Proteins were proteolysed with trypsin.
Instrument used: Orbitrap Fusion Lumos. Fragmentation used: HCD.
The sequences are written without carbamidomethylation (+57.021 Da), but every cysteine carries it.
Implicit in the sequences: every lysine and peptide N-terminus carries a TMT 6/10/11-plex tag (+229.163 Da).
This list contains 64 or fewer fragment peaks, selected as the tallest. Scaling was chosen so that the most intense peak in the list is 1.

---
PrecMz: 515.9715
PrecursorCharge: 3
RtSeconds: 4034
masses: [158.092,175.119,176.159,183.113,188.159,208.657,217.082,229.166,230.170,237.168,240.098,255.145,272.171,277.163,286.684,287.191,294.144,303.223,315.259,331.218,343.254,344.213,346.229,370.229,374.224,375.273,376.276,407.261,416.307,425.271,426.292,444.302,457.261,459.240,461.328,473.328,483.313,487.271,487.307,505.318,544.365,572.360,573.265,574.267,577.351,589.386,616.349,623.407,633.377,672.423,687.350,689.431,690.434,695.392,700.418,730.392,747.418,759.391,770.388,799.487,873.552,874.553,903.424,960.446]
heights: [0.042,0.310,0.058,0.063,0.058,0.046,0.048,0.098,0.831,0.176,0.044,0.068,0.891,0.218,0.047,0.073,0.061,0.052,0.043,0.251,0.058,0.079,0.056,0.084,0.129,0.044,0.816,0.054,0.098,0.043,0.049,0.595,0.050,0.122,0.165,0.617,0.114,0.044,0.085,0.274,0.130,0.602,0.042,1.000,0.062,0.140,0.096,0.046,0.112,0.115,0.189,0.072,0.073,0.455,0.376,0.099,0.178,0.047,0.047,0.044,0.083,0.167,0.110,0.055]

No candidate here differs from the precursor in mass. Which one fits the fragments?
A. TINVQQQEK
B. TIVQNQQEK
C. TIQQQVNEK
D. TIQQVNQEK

Answer: D

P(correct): 99%
Peaks accounted for:
| m/z | ion |
|---|---|
| 230.170 | tag ion |
| 376.276 | y1 |
| 572.360 | b3 |
| 444.302 | b2 |
| 700.418 | b4 |
| 505.318 | y2 |
| 331.218 | b1 |
| 747.418 | y4 |
| 544.365 | a3 |
| 672.423 | a4 |
| 633.377 | y3 |
| 730.392 | y4-NH3 |
| 416.307 | a2 |
| 616.349 | y3-NH3 |
| 487.307 | y2-H2O |
| 303.223 | a1 |
| 426.292 | b2-H2O |
| 799.487 | b5 |
Likely interfering peptide: NDDITDGNPK [z=3] - b2 459.240, y2 473.328, b3 574.267, b4 687.350, b6 903.424, b7 960.446